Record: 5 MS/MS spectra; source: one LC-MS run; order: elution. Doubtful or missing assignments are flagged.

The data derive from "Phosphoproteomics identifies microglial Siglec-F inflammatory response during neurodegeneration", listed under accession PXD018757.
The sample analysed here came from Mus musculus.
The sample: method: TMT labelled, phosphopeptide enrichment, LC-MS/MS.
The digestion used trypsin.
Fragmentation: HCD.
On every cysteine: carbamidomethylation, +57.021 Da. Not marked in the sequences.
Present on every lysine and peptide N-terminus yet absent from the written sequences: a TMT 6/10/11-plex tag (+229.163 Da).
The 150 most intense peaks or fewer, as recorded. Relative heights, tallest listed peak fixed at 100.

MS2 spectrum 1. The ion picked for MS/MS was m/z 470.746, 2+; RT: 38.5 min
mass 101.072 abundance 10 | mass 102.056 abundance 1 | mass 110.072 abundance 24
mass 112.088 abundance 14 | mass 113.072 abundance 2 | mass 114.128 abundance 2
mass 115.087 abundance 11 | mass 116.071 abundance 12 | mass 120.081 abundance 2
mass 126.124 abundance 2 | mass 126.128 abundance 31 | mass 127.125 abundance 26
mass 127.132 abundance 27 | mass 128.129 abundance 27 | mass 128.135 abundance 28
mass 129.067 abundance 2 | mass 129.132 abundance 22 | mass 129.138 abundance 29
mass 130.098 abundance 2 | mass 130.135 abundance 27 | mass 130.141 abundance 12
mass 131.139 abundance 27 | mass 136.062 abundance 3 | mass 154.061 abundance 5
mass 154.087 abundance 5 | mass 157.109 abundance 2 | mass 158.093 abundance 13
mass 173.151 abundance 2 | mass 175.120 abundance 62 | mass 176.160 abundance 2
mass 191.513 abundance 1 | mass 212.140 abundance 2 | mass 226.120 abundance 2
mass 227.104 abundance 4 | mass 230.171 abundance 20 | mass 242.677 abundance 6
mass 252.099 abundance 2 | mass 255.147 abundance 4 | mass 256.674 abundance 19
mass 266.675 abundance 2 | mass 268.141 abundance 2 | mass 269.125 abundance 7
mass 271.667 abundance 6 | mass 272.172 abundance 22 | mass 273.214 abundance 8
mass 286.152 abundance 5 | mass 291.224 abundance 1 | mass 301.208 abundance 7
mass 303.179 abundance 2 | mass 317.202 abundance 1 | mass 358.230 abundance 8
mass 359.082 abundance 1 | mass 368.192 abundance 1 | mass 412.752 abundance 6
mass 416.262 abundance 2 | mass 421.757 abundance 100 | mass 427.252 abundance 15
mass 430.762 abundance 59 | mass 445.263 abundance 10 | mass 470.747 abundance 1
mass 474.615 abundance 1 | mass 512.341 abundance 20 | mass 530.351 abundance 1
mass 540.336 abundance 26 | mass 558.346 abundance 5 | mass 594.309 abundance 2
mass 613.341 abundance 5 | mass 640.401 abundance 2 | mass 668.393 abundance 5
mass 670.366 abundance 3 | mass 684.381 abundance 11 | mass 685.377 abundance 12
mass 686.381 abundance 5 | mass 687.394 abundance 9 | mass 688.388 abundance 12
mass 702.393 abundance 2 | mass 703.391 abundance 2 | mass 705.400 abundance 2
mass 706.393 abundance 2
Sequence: AGS(+79.97)LAGR (likely)
What each peak is: 421.76 precursor-H3PO4²⁺ | 175.12 y1 | 126.13 reporter ion | 129.14 reporter ion | 128.14 reporter ion | 130.14 reporter ion | 131.14 reporter ion | 127.13 reporter ion | 128.13 reporter ion | 127.13 reporter ion | 540.34 b4-H3PO4 | 129.13 reporter ion | 230.17 tag ion | 427.25 b3-H3PO4 | 112.09 R-NH3 immonium | 158.09 y1-NH3 | 130.14 reporter ion | 101.07 int. AG-CO | 358.23 b2 | 273.21 a1 | 301.21 b1 | 668.39 b6-H3PO4 | 286.15 y3-NH3 | 416.26 y4 | 303.18 y3 | 157.11 y1-H2O | 129.07 int. AG | 126.12 reporter ion | 470.75 precursor²⁺

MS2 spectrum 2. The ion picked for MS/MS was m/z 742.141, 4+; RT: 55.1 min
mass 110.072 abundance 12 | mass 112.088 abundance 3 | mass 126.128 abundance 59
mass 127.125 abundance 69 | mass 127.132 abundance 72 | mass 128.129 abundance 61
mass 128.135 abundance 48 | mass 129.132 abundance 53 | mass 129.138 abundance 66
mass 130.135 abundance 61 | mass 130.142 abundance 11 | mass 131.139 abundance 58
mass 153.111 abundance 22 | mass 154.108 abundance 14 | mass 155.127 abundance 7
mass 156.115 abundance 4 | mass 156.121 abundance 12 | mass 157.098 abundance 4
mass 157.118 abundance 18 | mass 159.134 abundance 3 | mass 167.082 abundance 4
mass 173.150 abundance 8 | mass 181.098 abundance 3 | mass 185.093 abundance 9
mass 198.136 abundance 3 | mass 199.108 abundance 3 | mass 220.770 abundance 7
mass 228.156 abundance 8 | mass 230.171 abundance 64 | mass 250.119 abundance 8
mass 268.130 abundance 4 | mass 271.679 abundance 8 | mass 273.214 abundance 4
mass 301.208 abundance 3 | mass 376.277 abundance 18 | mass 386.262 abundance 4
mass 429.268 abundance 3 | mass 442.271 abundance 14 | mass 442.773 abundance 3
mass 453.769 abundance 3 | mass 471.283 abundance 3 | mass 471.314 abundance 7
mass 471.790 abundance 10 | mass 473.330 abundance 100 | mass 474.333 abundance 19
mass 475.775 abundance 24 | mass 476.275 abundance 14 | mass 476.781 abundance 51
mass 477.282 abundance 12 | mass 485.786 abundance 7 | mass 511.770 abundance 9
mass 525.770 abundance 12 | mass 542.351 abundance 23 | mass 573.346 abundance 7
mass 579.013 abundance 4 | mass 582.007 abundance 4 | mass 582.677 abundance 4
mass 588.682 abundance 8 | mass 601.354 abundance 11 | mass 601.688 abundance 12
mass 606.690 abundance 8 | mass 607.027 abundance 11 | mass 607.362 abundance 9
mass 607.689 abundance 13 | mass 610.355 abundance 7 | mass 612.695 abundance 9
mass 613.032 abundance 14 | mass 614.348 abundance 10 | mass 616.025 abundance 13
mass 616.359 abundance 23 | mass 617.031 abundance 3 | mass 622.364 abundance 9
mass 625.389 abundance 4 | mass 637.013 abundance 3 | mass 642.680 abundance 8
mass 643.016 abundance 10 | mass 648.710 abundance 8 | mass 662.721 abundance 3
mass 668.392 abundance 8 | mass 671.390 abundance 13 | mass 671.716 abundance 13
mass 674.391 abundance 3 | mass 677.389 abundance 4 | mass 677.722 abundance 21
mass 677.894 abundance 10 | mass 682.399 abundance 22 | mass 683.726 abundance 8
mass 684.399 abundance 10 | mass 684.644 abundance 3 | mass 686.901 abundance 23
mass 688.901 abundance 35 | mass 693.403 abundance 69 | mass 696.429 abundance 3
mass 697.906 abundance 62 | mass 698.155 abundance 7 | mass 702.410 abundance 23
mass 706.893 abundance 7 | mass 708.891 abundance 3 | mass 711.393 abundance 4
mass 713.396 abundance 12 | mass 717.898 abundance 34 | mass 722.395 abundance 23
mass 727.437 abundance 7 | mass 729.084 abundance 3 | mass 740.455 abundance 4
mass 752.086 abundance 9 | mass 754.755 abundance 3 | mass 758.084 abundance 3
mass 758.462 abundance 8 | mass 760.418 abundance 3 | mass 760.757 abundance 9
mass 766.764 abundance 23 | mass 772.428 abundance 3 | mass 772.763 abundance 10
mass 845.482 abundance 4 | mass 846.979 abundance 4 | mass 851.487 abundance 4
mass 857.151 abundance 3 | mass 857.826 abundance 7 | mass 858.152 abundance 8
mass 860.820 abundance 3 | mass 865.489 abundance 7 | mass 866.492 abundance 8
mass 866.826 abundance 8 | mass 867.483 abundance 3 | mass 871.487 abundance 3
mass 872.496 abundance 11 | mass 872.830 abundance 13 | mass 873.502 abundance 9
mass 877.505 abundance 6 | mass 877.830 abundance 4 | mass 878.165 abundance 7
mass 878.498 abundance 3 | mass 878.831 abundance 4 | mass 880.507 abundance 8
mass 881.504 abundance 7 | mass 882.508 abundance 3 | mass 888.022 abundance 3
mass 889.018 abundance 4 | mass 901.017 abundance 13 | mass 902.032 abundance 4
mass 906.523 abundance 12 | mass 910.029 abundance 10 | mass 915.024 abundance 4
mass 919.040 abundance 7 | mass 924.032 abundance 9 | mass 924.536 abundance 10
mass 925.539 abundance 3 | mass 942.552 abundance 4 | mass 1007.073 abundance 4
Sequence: none found

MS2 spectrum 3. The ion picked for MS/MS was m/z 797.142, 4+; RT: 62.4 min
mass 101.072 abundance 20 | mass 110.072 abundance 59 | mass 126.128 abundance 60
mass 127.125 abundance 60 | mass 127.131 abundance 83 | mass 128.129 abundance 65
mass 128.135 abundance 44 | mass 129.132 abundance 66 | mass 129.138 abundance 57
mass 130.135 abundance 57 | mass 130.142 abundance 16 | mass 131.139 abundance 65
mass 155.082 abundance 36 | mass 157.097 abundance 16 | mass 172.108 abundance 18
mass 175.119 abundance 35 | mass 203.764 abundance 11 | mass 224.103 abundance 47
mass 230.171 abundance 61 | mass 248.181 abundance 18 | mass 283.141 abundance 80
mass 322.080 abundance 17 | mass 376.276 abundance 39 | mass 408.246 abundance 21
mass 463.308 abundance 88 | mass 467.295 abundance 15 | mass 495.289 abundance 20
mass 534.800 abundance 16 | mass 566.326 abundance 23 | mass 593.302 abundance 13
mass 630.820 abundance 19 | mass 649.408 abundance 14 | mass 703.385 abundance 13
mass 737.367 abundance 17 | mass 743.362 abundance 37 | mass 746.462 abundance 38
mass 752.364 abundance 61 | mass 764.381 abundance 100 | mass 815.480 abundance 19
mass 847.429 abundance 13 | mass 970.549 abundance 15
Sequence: unidentified

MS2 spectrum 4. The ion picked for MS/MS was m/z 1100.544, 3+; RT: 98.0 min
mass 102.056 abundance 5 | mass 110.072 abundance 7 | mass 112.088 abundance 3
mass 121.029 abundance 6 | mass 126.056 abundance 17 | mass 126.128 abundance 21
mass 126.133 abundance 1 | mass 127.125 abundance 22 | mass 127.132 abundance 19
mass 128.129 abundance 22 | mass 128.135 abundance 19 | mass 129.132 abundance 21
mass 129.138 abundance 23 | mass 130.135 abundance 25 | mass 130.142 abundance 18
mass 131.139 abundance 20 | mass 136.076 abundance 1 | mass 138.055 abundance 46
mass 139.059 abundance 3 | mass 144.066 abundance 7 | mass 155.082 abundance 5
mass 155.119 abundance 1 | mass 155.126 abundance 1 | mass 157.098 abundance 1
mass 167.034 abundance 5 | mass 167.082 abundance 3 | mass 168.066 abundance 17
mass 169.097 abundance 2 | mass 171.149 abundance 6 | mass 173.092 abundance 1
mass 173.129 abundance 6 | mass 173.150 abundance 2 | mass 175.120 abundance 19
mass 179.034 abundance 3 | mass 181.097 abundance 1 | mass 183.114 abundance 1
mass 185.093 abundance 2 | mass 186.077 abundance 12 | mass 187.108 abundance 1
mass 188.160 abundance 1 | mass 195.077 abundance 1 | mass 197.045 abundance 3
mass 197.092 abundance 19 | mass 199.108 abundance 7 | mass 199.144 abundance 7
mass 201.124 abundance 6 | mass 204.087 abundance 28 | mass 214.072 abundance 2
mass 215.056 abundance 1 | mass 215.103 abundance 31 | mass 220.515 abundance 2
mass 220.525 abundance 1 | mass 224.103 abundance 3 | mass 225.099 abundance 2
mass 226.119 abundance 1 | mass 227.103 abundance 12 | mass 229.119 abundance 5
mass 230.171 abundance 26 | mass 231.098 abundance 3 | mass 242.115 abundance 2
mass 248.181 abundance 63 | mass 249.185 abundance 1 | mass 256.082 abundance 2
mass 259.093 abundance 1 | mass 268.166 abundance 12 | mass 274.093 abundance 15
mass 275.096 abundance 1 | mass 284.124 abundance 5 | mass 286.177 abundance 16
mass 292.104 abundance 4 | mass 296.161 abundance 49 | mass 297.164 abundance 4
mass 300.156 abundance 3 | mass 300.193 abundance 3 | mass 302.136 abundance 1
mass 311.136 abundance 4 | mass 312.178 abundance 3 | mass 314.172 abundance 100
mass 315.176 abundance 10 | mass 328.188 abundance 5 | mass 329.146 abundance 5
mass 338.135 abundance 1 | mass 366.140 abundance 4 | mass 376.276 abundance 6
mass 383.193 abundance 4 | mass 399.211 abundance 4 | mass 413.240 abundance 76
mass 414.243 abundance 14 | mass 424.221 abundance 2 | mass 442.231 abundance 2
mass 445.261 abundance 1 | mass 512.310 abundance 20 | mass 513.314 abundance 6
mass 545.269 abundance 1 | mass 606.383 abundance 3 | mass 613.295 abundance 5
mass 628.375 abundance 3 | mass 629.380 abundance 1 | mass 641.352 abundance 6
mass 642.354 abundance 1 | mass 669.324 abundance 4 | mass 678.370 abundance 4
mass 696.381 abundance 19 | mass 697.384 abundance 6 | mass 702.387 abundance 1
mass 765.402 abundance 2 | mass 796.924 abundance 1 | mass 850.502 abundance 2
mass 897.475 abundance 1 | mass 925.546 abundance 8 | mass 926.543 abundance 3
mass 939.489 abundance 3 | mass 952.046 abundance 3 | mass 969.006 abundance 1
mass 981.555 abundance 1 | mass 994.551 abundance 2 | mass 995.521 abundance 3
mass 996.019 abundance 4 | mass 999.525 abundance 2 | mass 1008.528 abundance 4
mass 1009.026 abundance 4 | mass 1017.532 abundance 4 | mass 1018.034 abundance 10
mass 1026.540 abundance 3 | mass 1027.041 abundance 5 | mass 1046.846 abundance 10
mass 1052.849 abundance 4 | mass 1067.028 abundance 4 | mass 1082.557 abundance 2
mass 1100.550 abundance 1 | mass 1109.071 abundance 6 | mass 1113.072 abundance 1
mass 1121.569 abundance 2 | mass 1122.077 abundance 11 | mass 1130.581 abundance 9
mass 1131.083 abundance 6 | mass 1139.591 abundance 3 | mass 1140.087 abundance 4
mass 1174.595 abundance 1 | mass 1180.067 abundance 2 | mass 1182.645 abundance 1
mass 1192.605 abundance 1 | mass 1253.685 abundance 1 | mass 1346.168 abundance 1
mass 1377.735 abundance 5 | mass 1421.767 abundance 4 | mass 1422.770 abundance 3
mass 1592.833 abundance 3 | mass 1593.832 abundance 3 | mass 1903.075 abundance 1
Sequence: none found

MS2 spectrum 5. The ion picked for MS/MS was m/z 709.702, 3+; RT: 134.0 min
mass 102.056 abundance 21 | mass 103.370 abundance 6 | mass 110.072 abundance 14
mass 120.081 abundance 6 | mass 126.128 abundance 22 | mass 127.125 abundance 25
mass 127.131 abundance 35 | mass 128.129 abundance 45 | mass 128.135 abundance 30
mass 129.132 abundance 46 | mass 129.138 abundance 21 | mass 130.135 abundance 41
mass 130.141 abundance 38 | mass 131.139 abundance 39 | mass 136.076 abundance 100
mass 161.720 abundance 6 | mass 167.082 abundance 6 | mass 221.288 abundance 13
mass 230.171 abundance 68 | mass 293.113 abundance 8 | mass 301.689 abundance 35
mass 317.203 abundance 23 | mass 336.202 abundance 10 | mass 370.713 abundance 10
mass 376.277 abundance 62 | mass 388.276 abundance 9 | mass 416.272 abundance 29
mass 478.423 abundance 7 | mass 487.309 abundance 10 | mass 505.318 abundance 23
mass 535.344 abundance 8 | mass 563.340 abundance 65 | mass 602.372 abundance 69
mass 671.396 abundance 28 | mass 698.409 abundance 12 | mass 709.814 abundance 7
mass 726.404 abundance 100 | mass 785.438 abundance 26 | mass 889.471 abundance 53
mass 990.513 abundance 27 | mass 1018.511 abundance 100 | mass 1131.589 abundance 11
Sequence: unidentified